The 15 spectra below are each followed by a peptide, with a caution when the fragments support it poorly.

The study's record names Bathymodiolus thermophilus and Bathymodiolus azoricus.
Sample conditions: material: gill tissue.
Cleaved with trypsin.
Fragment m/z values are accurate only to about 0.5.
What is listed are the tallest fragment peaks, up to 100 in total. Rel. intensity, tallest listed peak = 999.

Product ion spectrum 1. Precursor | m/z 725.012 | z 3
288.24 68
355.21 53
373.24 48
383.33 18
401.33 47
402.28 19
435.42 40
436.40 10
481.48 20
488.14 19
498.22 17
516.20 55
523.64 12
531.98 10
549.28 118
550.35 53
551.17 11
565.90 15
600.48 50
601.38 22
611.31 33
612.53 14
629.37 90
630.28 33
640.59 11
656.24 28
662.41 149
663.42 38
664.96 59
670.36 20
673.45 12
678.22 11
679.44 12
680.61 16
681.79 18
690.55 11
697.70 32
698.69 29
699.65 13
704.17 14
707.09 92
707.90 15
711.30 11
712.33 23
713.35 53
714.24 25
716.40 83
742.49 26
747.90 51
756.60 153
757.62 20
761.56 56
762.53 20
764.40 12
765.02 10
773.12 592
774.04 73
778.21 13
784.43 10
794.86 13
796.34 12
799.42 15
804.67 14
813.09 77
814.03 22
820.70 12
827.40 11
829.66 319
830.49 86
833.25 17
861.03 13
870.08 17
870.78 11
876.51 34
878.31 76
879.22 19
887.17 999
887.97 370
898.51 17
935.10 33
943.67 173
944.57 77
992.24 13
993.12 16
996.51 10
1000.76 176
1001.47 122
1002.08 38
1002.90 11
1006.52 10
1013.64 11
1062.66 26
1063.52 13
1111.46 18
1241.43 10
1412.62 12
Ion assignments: y3 at 435.42 | y4 at 549.28 | y5 at 662.41 | y6 at 761.56 | y7 at 876.51 | y8 at 1062.66 | y9 2+ at 600.48 | y10 2+ at 664.96 | y12 2+ at 773.12 | y13 2+ at 829.66 | y14 2+ at 887.17 | y16 2+ at 1001.47 | b4 at 401.33 | b5 at 516.20 | b6 at 629.37 | b7 at 716.40 | b12 2+ at 707.09 | b13 2+ at 756.60 | b14 2+ at 813.09 | b6-H2O at 611.31 | a4 at 373.24 | y15 2+ or b16 2+ at 943.67 | y3 isotope at 436.40 | y4 isotope at 550.35 | b6 isotope at 630.28 | y5 isotope at 663.42 | y6 isotope at 762.53 | y8 isotope at 1063.52
Sequence: GDDIDLSEEHWDVINFLR
Posterior probability: 99%
Calculated mass: 2172.0124 Da; Cleavages seen: 13 of 17

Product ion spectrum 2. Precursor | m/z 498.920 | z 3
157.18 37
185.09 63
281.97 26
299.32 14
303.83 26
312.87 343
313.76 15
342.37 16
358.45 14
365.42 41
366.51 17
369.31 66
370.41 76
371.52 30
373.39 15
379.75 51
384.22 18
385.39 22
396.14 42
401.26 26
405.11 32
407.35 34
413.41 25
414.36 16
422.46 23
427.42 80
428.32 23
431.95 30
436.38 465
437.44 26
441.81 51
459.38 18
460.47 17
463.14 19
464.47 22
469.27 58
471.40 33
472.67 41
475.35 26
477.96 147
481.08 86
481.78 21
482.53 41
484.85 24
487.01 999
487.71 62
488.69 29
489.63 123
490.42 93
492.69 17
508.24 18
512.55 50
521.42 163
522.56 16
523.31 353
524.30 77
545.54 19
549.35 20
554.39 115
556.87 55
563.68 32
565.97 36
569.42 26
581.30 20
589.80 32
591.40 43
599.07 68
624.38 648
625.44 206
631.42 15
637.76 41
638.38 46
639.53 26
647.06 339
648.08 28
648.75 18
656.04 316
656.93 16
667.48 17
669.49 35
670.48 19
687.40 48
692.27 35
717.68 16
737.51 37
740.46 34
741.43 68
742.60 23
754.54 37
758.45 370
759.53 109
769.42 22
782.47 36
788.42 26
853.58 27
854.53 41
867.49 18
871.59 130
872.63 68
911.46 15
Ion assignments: y5 at 523.31 | y6 at 624.38 | y6 2+ at 312.87 | y7 at 737.51 | y13 2+ at 656.04 | b2 at 185.09 | b4 at 370.41 | b5 at 471.40 | b7 at 687.40 | b8 at 758.45 | b9 at 871.59 | b10 2+ at 487.01 | y13-H2O 2+ at 647.06 | b9-H2O 2+ at 427.42 | b10-H2O 2+ at 477.96 | b11-H2O 2+ at 521.42 | a2 at 157.18 | y4 or b9 2+ at 436.38 | b6-H2O or y11-H2O 2+ at 554.39 | y5 isotope at 524.30 | y6 isotope at 625.44 | b8 isotope at 759.53 | b9 isotope at 872.63
Sequence: ALNATTDAITSAM(ox)AK
Posterior probability: 99%
Calculated mass: 1493.7396 Da; Cleavages seen: 7 of 14

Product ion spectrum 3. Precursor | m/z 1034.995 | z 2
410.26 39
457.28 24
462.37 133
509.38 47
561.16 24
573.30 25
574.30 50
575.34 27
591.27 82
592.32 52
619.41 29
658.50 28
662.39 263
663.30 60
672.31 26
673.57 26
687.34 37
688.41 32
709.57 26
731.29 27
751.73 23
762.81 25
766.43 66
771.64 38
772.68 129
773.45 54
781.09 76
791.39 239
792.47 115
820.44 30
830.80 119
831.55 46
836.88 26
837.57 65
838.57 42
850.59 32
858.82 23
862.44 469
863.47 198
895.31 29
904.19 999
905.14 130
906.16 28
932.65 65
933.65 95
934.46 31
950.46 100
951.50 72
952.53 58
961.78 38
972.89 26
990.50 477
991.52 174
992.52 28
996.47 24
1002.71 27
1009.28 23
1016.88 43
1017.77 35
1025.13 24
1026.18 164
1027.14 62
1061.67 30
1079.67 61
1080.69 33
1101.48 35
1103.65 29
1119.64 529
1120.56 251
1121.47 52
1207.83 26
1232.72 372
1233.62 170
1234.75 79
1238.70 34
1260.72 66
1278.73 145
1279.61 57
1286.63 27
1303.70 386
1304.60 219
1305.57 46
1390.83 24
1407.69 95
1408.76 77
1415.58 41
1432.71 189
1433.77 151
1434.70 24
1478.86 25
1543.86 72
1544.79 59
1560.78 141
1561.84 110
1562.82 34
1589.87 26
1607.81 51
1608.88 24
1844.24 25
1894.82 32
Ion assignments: y4 at 462.37 | y5 at 591.27 | y6 at 662.39 | y7 at 791.39 | y8 at 862.44 | y9 at 990.50 | y10 at 1119.64 | y11 at 1232.72 | y12 at 1303.70 | y13 at 1432.71 | y14 at 1560.78 | y15 2+ at 830.80 | y16 2+ at 904.19 | b3 at 410.26 | b4 at 509.38 | b6 at 766.43 | b7 at 837.57 | b8 at 950.46 | b9 at 1079.67 | b11 at 1278.73 | b12 at 1407.69 | b13 at 1478.86 | b14 at 1607.81 | y5-H2O at 573.30 | y5-NH3 at 574.30 | y10-H2O at 1101.48 | y12-NH3 at 1286.63 | y14-NH3 at 1543.86 | b5-H2O at 619.41 | b7-NH3 at 820.44 | b11-H2O at 1260.72 | b14-H2O at 1589.87 | p-H2O 2+ at 1026.18 | y6 isotope at 663.30 | y7 isotope at 792.47 | b7 isotope at 838.57 | y8 isotope at 863.47 | b8 isotope at 951.50 | y9 isotope at 991.52 | b9 isotope at 1080.69 | y10 isotope at 1120.56 | y11 isotope at 1233.62 | b11 isotope at 1279.61 | y12 isotope at 1304.60 | b12 isotope at 1408.76 | y13 isotope at 1433.77 | y14-NH3 isotope at 1544.79 | y14 isotope at 1561.84 | b14 isotope at 1608.88
Sequence: FDFVQEAIEKAEAETGER
Posterior probability: 99%
Calculated mass: 2067.9749 Da; Cleavages seen: 13 of 17

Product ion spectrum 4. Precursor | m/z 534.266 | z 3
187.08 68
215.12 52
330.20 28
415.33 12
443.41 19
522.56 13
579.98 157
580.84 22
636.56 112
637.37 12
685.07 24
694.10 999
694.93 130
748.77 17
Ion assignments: y11 2+ at 579.98 | y12 2+ at 636.56 | y13 2+ at 694.10 | b2 at 215.12 | b3 at 330.20 | y13-H2O 2+ at 685.07 | a2 at 187.08
Sequence: DVDLSADTTHNITAK
Posterior probability: 60%

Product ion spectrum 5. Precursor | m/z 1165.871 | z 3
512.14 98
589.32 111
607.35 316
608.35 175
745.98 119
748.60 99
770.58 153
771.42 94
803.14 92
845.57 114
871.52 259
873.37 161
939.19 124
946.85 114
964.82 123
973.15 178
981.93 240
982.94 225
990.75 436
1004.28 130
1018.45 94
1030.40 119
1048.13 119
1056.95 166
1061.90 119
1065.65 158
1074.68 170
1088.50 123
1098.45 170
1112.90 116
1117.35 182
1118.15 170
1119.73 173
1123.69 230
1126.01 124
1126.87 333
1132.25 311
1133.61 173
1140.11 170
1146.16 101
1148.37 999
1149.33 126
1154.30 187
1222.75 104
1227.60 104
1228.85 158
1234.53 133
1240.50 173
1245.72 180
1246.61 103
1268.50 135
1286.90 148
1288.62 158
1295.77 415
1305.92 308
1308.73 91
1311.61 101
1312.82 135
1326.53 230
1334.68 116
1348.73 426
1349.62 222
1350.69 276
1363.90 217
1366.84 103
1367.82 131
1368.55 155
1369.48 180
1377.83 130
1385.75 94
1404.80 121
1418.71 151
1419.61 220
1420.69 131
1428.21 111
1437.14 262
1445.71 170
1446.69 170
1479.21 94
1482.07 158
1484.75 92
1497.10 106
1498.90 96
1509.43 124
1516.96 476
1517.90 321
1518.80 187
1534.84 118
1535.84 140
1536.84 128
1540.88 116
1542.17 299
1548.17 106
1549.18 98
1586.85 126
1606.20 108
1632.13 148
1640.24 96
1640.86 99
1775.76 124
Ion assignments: y6 at 607.35 | y7 at 770.58 | y8 at 871.52 | y9 at 1018.45 | y10 at 1119.73 | y11 at 1234.53 | y12 at 1348.73 | y13 at 1419.61 | y14 at 1534.84 | y19 2+ at 990.75 | y22 2+ at 1126.01 | y26 2+ at 1326.53 | b8 at 845.57 | b12 at 1245.72 | b15 at 1516.96 | b22 2+ at 1074.68 | b27 2+ at 1363.90 | y6-H2O at 589.32 | b12-H2O at 1227.60 | b14-H2O at 1385.75 | b15-H2O at 1498.90 | b16-NH3 at 1586.85 | y7 isotope at 771.42 | b12 isotope at 1246.61 | y12 isotope at 1349.62 | y13 isotope at 1420.69 | b15 isotope at 1517.90 | y14 isotope at 1535.84
Sequence: TIAENTNTGTELGTLSATDADANDTFTYTSSNAK
Posterior probability: 99%
Calculated mass: 3494.5809 Da; Cleavages seen: 12 of 33

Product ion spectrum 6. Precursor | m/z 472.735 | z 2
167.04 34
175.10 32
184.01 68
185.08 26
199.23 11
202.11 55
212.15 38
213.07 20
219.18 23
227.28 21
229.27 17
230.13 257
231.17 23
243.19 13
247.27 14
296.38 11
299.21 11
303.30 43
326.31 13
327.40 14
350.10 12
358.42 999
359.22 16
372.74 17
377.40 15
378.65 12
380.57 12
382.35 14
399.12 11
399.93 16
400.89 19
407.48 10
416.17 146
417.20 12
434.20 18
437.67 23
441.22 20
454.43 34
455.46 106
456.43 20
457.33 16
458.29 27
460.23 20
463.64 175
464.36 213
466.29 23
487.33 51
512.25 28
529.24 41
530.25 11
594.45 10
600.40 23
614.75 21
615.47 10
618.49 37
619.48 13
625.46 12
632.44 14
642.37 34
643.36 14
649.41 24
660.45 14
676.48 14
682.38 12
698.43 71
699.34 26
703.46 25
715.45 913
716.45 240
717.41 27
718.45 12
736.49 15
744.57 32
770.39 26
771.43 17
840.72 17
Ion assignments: y1 at 175.10 | y2 at 303.30 | y3 at 416.17 | y4 at 487.33 | y5 at 618.49 | y6 at 715.45 | y6 2+ at 358.42 | b2 at 230.13 | b4 at 458.29 | b5 at 529.24 | b6 at 642.37 | b7 at 770.39 | y5-H2O at 600.40 | y6-NH3 at 698.43 | b2-H2O at 212.15 | b5-NH3 at 512.25 | a2 at 202.11 | p-H2O 2+ at 463.64 | y3 isotope at 417.20 | b5 isotope at 530.25 | y5 isotope at 619.48 | b6 isotope at 643.36 | y6-NH3 isotope at 699.34 | y6 isotope at 716.45 | b7 isotope at 771.43
Sequence: NDPMALQR
Posterior probability: 99%
Calculated mass: 943.4546 Da; Cleavages seen: 6 of 7

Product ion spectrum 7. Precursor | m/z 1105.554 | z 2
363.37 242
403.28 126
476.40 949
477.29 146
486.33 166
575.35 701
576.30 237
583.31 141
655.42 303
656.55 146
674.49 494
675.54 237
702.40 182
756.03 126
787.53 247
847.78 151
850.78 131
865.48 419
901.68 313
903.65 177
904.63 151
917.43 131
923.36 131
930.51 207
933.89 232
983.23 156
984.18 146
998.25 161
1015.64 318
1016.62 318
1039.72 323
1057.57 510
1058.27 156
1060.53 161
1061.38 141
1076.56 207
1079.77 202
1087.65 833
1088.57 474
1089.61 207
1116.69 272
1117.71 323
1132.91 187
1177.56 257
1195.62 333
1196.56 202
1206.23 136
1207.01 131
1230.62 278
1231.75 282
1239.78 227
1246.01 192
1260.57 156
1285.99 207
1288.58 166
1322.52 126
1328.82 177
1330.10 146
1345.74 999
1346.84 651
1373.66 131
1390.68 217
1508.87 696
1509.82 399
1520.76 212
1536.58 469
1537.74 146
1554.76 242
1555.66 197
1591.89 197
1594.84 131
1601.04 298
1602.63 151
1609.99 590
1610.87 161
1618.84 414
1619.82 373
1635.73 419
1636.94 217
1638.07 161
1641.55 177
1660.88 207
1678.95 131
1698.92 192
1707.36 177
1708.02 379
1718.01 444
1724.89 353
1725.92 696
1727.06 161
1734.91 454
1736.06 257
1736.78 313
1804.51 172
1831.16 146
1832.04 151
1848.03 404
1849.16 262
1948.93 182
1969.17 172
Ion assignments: y3 at 363.37 | y4 at 476.40 | y5 at 575.35 | y6 at 674.49 | y7 at 787.53 | y8 at 901.68 | y9 at 1015.64 | y10 at 1116.69 | y11 at 1230.62 | y12 at 1345.74 | y13 at 1508.87 | y14 at 1609.99 | y15 at 1724.89 | b5 at 486.33 | b7 at 702.40 | b8 at 865.48 | b11 at 1195.62 | b15 at 1635.73 | b16 at 1734.91 | b17 at 1848.03 | b18 at 1948.93 | y14-H2O at 1591.89 | b6-H2O at 583.31 | b10-H2O at 1076.56 | b11-H2O at 1177.56 | b15-NH3 at 1618.84 | y4 isotope at 477.29 | y5 isotope at 576.30 | y6 isotope at 675.54 | b11 isotope at 1196.56 | y12 isotope at 1346.84 | y13 isotope at 1509.82 | y14 isotope at 1610.87 | b15-NH3 isotope at 1619.82 | b16 isotope at 1736.06 | b17 isotope at 1849.16
Sequence: VESAVDTYDNTNNLVVLTSR
Posterior probability: 99%
Calculated mass: 2209.0863 Da; Cleavages seen: 14 of 19

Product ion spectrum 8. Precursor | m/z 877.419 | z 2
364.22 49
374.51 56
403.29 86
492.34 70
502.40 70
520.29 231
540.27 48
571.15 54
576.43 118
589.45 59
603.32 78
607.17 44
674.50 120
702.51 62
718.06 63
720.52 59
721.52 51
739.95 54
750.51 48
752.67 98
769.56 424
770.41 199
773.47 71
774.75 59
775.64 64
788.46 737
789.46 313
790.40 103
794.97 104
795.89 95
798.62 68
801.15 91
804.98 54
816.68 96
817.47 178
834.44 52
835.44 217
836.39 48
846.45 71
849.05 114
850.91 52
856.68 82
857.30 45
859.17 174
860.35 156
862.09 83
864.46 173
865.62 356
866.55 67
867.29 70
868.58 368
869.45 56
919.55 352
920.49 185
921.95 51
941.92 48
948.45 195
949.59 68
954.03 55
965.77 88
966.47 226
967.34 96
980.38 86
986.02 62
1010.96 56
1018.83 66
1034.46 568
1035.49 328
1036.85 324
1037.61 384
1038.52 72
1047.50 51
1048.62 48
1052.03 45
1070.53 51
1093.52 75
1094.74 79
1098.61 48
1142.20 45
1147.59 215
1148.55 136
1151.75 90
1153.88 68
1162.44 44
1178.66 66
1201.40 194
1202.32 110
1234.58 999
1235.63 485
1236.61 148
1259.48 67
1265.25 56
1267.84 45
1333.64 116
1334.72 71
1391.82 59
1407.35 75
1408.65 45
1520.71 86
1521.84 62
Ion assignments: y6 at 576.43 | y8 at 788.46 | y9 at 919.55 | y10 at 1034.46 | y11 at 1147.59 | y12 at 1234.58 | y13 at 1333.64 | y15 2+ at 769.56 | b3 at 364.22 | b5 at 520.29 | b6 at 607.17 | b7 at 720.52 | b8 at 835.44 | b9 at 966.47 | b11 at 1178.66 | b15 at 1520.71 | b4-H2O at 403.29 | b6-H2O at 589.45 | b7-H2O at 702.51 | b8-H2O at 817.47 | b9-H2O at 948.45 | a5 at 492.34 | p-H2O 2+ at 868.58 | y8 isotope at 789.46 | b8 isotope at 836.39 | y9 isotope at 920.49 | b9-H2O isotope at 949.59 | b9 isotope at 967.34 | y10 isotope at 1035.49 | y11 isotope at 1148.55 | y13 isotope at 1334.72 | b15 isotope at 1521.84
Sequence: SEFGVSLDMPDGTALSK
Posterior probability: 99%
Calculated mass: 1752.8240 Da; Cleavages seen: 10 of 16

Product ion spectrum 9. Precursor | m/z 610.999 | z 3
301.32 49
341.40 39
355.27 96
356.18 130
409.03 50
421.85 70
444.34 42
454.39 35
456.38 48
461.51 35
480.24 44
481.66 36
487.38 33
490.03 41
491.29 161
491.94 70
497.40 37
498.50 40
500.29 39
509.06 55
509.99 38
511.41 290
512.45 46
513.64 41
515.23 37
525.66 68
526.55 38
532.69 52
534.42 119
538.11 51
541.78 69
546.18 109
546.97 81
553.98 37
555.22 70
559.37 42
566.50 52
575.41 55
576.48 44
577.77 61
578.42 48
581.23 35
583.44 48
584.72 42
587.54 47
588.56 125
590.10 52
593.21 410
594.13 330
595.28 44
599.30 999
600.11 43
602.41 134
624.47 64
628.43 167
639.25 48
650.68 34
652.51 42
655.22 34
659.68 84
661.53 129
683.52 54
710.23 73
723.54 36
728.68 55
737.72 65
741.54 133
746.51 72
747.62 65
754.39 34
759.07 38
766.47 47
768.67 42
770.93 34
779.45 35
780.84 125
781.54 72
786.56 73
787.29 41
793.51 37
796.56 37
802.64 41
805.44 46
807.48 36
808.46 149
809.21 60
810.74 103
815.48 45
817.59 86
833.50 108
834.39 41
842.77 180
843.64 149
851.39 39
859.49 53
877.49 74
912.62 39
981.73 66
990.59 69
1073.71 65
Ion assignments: y4 at 487.38 | y5 at 588.56 | y6 at 659.68 | y8 at 833.50 | b3 at 341.40 | b6 at 683.52 | b7 at 796.56 | y3-H2O at 355.27 | b10-H2O 2+ at 534.42 | y8 isotope at 834.39
Sequence: LNLNDLLDSSSATNILK
Posterior probability: 90%
Calculated mass: 1829.9735 Da; Cleavages seen: 7 of 16

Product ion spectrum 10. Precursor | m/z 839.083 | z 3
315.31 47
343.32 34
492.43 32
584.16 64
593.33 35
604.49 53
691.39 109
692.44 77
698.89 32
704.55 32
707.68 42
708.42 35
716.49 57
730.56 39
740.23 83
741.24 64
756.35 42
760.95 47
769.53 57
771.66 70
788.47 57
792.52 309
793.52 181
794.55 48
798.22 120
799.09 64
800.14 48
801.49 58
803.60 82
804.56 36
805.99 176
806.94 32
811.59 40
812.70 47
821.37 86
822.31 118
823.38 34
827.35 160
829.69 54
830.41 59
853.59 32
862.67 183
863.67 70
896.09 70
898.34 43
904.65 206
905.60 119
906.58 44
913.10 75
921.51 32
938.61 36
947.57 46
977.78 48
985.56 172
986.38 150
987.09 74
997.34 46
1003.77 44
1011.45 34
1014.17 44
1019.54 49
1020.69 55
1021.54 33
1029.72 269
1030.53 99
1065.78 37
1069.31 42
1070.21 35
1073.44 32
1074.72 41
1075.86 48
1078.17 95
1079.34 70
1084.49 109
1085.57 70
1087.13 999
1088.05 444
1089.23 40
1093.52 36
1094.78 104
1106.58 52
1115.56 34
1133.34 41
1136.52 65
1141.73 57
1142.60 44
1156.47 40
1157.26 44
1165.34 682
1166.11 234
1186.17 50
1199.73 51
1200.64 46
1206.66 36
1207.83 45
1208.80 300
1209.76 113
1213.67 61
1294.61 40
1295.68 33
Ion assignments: y7 at 691.39 | y8 at 792.52 | y10 at 1019.54 | y11 at 1106.58 | y13 at 1294.61 | y15 2+ at 798.22 | y17 2+ at 904.65 | y19 2+ at 1029.72 | y20 2+ at 1087.13 | y22 2+ at 1165.34 | y23 2+ at 1208.80 | b4 at 343.32 | b7 at 708.42 | b8 at 822.31 | b9 at 921.51 | b10 at 1084.49 | b15 2+ at 805.99 | b16 2+ at 862.67 | y20-H2O 2+ at 1078.17 | b14-H2O 2+ or b14-NH3 2+ at 740.23 | y8 isotope at 793.52 | b8 isotope at 823.38 | b10 isotope at 1085.57 | y13 isotope at 1295.68
Sequence: VSGVDSYNVYHSTSNITSLSGLSK
Posterior probability: 99%
Calculated mass: 2514.2238 Da; Cleavages seen: 14 of 23

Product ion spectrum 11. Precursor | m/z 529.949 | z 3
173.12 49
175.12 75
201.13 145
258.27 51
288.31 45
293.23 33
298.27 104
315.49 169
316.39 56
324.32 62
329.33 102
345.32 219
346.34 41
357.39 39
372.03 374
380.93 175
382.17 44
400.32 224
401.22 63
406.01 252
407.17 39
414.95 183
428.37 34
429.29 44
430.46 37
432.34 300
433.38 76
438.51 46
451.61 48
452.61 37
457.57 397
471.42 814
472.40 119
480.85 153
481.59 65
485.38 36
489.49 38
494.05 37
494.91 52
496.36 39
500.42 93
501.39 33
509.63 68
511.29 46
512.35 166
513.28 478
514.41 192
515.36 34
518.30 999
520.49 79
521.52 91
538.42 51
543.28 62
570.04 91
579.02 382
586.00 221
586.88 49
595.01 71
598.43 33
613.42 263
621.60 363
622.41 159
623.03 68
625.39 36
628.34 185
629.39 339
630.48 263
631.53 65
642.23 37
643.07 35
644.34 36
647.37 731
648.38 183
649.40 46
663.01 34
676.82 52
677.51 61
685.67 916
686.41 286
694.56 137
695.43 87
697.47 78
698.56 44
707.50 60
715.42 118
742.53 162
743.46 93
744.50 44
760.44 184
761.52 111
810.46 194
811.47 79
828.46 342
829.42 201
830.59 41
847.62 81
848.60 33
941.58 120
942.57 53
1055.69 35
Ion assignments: y1 at 175.12 | y2 at 288.31 | y3 at 345.32 | y4 at 432.34 | y6 at 647.37 | y7 at 760.44 | y7 2+ at 380.93 | y9 2+ at 480.85 | y10 2+ at 538.42 | y11 2+ at 595.01 | y13 2+ at 694.56 | b2 at 201.13 | b3 at 329.33 | b4 at 400.32 | b5 at 513.28 | b6 at 628.34 | b7 at 715.42 | b8 at 828.46 | b8 2+ at 414.95 | b9 at 941.58 | b9 2+ at 471.42 | b10 at 1055.69 | b11 2+ at 579.02 | y6-H2O at 629.39 | y11-H2O 2+ at 586.00 | b8-H2O at 810.46 | b11-H2O 2+ at 570.04 | b12-H2O 2+ at 613.42 | b4 isotope at 401.22 | y4 isotope at 433.38 | b5 isotope at 514.41 | y6 isotope at 648.38 | y7 isotope at 761.52 | b8 isotope at 829.42
Sequence: AEQAIDSIINTSGLR
Posterior probability: 99%
Calculated mass: 1586.8264 Da; Cleavages seen: 13 of 14

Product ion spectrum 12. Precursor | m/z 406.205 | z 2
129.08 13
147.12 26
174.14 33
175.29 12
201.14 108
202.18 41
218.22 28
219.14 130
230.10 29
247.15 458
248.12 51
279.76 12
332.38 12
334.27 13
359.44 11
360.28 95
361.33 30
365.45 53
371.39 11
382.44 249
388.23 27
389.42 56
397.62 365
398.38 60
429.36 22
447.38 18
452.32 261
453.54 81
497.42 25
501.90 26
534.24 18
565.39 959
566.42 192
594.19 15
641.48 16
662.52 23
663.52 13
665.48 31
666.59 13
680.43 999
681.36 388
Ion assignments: y1 at 147.12 | y2 at 218.22 | y3 at 365.45 | y4 at 452.32 | y5 at 565.39 | y6 at 680.43 | b2 at 247.15 | b3 at 360.28 | b6 at 665.48 | y2-NH3 at 201.14 | y6-H2O at 662.52 | b2-NH3 at 230.10 | b4-H2O at 429.36 | a2 at 219.14 | p-H2O 2+ at 397.62 | b3 isotope at 361.33 | y5 isotope at 566.42 | b6 isotope at 666.59 | y6 isotope at 681.36
Sequence: MDLSFAK
Posterior probability: 99%
Calculated mass: 810.3946 Da; Cleavages seen: 6 of 6

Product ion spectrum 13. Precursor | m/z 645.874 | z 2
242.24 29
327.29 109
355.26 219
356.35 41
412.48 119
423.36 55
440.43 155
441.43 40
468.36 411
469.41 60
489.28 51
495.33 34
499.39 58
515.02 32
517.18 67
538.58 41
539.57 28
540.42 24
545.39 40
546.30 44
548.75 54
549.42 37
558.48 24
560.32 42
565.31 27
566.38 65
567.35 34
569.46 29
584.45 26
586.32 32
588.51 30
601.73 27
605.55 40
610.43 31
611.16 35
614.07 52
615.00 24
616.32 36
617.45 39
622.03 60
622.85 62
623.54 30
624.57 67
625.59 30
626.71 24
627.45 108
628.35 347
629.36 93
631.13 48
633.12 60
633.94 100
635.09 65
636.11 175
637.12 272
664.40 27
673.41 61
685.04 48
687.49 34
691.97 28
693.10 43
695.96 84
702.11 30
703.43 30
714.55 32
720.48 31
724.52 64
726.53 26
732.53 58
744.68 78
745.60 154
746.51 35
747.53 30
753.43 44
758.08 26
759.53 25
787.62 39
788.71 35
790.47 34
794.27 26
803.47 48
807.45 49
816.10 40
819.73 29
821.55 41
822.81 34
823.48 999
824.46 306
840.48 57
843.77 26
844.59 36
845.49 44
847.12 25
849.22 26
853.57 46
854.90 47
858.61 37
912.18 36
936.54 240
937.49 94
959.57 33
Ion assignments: y5 at 629.36 | y7 at 823.48 | y7 2+ at 412.48 | y8 at 936.54 | b3 at 242.24 | b4 at 355.26 | b5 at 468.36 | b6 at 565.31 | a4 at 327.29 | a5 at 440.43 | p-H2O 2+ at 637.12 | b4 isotope at 356.35 | b5 isotope at 469.41 | y7 isotope at 824.46 | y8 isotope at 937.49
Sequence: ALGILPPDIEPR
Posterior probability: 95%
Calculated mass: 1289.7343 Da; Cleavages seen: 5 of 11

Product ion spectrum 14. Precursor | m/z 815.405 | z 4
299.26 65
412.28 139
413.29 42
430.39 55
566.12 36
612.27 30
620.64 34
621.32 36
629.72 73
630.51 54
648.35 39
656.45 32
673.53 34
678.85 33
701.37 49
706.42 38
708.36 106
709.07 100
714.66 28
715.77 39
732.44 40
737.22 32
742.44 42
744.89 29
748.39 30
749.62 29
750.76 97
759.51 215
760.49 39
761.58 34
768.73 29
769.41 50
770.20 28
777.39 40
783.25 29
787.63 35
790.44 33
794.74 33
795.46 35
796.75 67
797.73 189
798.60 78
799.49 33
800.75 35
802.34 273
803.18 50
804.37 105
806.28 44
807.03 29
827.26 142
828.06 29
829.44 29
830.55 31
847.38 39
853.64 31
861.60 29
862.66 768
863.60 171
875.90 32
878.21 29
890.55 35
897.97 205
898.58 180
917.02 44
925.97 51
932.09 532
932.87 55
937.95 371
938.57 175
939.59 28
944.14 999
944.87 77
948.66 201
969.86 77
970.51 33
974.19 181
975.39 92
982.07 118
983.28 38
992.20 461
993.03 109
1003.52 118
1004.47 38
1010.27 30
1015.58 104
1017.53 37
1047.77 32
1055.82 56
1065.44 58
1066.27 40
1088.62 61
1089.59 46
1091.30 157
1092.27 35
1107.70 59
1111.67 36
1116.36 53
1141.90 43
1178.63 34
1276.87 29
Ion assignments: y6 at 701.37 | y15 2+ at 827.26 | y16 2+ at 862.66 | y17 2+ at 897.97 | y18 2+ at 948.66 | y19 2+ at 992.20 | y27 3+ at 944.14 | y29 3+ at 1015.58 | b7 at 742.44 | b16 2+ at 804.37 | b4-H2O at 412.28 | b15-H2O 2+ at 759.51 | y27-H2O 3+ or y8 at 937.95
Sequence: NTTIPTNASQTFSTAADNQSAVTVHVLQGER
Posterior probability: 99%
Calculated mass: 3257.5913 Da; Cleavages seen: 9 of 30

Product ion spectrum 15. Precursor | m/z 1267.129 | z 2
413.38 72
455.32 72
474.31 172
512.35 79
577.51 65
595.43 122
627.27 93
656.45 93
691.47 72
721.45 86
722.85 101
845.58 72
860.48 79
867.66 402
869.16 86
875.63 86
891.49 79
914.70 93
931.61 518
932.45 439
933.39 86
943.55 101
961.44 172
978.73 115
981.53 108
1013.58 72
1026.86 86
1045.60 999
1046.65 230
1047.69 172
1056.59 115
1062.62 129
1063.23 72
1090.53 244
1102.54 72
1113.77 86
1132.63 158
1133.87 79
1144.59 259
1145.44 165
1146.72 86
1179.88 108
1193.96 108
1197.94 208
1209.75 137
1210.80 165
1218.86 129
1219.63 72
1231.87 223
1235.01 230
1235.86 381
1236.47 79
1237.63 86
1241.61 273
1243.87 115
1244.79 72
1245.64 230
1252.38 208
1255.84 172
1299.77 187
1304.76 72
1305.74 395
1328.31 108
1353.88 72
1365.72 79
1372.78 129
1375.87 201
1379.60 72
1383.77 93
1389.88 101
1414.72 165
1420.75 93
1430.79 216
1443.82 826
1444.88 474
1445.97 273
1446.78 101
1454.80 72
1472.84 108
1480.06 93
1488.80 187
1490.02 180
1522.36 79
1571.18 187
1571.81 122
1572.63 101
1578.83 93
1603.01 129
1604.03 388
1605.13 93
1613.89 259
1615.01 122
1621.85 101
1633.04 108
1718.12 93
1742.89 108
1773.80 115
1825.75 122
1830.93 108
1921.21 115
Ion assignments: y4 at 474.31 | y8 at 931.61 | y9 at 1045.60 | y10 at 1144.59 | y13 at 1443.82 | y15 at 1613.89 | y16 at 1742.89 | y22 2+ at 1210.80 | b10 at 1090.53 | b13 at 1389.88 | b14 at 1488.80 | b15 at 1603.01 | b13-NH3 at 1372.78 | a10 at 1062.62 | y9 isotope at 1046.65 | y10 isotope at 1145.44 | y13 isotope at 1444.88 | y15 isotope at 1615.01
Sequence: IGIVNFM(ox)EGIGLEVNPNM(ox)VDSPR
Posterior probability: 90%
Calculated mass: 2532.2352 Da; Cleavages seen: 8 of 22